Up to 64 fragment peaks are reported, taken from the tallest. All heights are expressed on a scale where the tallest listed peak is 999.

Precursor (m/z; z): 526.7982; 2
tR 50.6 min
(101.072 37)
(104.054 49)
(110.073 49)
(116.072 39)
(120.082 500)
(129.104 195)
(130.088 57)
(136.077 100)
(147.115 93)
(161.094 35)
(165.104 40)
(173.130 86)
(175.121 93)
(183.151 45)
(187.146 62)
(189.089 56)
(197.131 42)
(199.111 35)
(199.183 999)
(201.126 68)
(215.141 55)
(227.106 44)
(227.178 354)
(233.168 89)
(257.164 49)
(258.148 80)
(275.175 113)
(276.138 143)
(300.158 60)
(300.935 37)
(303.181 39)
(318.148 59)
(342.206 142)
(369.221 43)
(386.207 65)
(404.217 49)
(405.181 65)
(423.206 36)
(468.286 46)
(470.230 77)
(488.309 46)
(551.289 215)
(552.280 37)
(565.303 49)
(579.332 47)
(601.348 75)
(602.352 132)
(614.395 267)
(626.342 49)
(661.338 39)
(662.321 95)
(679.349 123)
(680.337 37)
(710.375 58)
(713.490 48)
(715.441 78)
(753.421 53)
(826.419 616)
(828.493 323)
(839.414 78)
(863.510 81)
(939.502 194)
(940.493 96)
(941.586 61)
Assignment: ILFQFEQK
Posterior probability: 99%
Alternatives: n/a
Theoretical neutral mass: 1051.5702 Da | Error: +11.0 ppm | Matched intensity: 57% | Protein match: Ribosomal protein S18-alanine N-acetyltransferase (rimI, A0AB35G2B1) | Protein positions: 14-21 | Measured neutral mass: 1051.582 Da
Peak annotations:
* 147.115 = y1
* 275.175 = y2
* 404.217 = y3
* 551.289 = y4
* 679.349 = y5
* 826.419 = y6
* 939.502 = y7
* 227.178 = b2
* 129.104 = y1-H2O
* 130.088 = y1-NH3
* 257.164 = y2-H2O
* 258.148 = y2-NH3
* 386.207 = y3-H2O
* 661.338 = y5-H2O
* 662.321 = y5-NH3
* 199.183 = a2
* 276.138 = int FQ
* 405.181 = int QFE
* 423.206 = int FQF
* 101.072 = imm(Q)
* 120.082 = imm(F)

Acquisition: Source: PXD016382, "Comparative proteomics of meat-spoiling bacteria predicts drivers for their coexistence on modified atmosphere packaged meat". Conditions of this sample: material: bacterial cells; medium: meat simulation medium; time: exponential growth phase. enzyme=trypsin. Instrument: Q Exactive HF-X; fragmentation: HCD.